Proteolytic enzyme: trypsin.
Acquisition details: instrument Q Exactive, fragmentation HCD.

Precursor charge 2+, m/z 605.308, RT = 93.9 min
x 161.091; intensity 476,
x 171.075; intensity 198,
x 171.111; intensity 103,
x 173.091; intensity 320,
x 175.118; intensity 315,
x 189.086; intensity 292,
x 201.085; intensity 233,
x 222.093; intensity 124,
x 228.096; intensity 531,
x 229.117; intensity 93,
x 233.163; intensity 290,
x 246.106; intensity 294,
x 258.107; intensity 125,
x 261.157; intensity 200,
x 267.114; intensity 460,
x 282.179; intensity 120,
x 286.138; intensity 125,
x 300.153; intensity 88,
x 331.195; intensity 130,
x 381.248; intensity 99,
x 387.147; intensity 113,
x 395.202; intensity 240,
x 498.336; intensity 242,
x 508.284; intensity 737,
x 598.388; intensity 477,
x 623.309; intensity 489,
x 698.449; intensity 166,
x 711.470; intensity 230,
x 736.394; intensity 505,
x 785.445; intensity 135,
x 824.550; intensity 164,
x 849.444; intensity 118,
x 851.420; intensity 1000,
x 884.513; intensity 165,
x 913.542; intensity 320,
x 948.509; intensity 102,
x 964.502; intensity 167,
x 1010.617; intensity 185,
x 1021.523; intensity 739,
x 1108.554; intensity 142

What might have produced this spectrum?
TSGLDLDLGYR
Chance of being right: 99%

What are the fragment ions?
y(7) 851.420 | y(9) 1021.523 | y(4) 508.284 | b(3)-H2O 228.096 | y(6) 736.394 | y(5) 623.309 | a(2) 161.091 | y(1) 175.118 | b(3) 246.106 | b(2) 189.086 | y(3) 395.202 | b(2)-H2O 171.075 | y(8) 964.502 | y(10) 1108.554 | GLD internal 286.138 | GL internal 171.111 | LD internal 229.117

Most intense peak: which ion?
The peak at m/z 851.420 belongs to y(7), i.e. the last 7 residues (DLDLGYR), charge 1+.

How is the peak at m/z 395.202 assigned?
m/z 395.202 = y(3); the last 3 residues (GYR), charge 1+.

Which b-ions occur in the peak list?
b2 and b3.

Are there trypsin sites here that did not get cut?
Zero.